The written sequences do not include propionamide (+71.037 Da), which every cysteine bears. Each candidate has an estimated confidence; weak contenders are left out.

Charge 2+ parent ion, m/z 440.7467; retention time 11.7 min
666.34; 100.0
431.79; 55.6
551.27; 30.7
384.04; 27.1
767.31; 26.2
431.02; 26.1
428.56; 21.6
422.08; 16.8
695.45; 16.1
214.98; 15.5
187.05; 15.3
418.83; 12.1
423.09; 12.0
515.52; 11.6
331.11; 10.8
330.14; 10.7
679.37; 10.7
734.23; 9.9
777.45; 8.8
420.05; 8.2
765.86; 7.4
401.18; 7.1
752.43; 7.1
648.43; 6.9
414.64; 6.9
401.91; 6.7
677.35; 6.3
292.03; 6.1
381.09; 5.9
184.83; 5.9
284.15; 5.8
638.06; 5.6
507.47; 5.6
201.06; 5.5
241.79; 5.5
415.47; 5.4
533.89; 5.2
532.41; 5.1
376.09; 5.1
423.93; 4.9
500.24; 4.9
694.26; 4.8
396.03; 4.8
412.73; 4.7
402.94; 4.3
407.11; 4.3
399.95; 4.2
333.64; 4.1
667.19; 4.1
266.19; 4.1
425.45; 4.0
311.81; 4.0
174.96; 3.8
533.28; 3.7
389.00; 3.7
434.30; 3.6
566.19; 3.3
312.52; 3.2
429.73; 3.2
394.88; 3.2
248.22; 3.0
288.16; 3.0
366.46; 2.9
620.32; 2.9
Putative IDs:
1. ITDIGPHK [secure, 99%]
Modified residues: none | Elemental formula: C39H65N11O12 | Theoretical neutral mass: 879.4814 Da | Precursor error: -2.9 ppm | Protein's organism: Desulfovibrio falkowii | Residues whose order the peaks leave open: I4-G5
Fragment assignments: 284.15 y2, 381.09 y3, 551.27 y5, 666.34 y6, 767.31 y7, 214.98 b2, 330.14 b3, 500.24 b5, 734.23 b7, 187.05 a2, 431.79 parent-H2O(2+), 667.19 y6+i

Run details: Sampled organism(s): Desulfovibrio falkowii. Sample details: strain: G11 (DSM 7057); material: cells; medium: heterotrophic (acetate/H2/CO2/sulphate); time: late exponential phase. Proteolysis was carried out with trypsin. The measurements used LTQ Orbitrap as the mass spectrometer and CID for fragmentation. Expect fragment mass errors of up to 0.5 m/z.